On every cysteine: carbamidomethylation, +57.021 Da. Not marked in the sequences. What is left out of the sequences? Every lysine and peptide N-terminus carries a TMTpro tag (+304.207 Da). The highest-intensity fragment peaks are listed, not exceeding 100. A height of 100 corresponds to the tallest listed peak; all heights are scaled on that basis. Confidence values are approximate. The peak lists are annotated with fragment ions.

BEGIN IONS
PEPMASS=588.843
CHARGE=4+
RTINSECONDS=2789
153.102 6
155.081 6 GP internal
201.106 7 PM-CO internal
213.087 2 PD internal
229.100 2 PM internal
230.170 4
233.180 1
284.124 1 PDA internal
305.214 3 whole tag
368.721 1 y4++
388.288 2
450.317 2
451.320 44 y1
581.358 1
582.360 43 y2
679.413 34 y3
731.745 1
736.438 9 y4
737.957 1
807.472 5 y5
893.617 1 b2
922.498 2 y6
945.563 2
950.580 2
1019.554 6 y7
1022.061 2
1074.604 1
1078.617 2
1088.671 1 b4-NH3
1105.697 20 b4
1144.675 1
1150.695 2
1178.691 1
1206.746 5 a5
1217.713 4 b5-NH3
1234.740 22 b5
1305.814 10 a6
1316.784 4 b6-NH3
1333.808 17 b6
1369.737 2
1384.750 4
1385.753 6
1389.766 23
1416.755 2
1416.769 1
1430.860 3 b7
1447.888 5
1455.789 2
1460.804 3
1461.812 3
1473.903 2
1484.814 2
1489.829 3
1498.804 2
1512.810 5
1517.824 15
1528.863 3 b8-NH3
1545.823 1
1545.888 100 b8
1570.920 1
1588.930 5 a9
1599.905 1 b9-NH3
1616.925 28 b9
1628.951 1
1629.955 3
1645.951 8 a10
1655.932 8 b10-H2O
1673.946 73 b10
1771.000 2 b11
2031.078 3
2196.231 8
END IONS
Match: KRPDEVPDAGPMK [0.99]
Monoisotopic mass: 2351.3453 Da
Share of listed intensity explained: 79%
Cleavages seen: 10 of 12
Neutral mass: 2351.343 Da
Residues the ladder does not order: K1-R2, P3-D4

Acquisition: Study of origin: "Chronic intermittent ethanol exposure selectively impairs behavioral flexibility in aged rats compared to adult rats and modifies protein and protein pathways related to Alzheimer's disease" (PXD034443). The sample is from Rattus norvegicus. Sample conditions: material: hippocampus; time: young adult (8 weeks old at start); tmt mix: ethanol gavage and water gavage rats; fraction: 6. Digestion was done with trypsin. Analysis was carried out on Q Exactive HF.